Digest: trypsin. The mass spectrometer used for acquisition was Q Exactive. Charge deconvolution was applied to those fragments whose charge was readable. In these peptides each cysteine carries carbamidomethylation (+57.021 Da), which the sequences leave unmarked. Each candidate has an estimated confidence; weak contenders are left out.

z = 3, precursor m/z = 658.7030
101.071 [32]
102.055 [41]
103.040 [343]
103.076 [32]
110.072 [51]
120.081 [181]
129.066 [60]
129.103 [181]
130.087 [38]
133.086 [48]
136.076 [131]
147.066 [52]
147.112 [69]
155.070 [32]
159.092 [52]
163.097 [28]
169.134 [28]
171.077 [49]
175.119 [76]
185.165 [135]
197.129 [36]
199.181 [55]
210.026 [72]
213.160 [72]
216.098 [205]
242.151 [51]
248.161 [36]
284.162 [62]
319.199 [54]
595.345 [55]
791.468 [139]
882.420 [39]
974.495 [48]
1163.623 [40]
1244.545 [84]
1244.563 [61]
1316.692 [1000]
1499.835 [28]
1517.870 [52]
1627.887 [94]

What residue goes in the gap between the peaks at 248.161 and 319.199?
gap=71.038; residue=alanine (A); residue mass=71.037

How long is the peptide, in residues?
17 residues.

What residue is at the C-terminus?
The residue is lysine (K).

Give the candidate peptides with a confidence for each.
{"TNIQQLIEKDPVYIATK": "almost certain, 99%"}

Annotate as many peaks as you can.
101.071: Q immonium; 102.055: E immonium; 129.103: y1-18; 130.087: y1-17; 136.076: Y immonium; 147.112: y1; 216.098: b2; 248.161: y2; 319.199: y3; 595.345: y5; 791.468: y7; 1163.623: y10; 1499.835: y13-18; 1517.870: y13; 1627.887: y14-18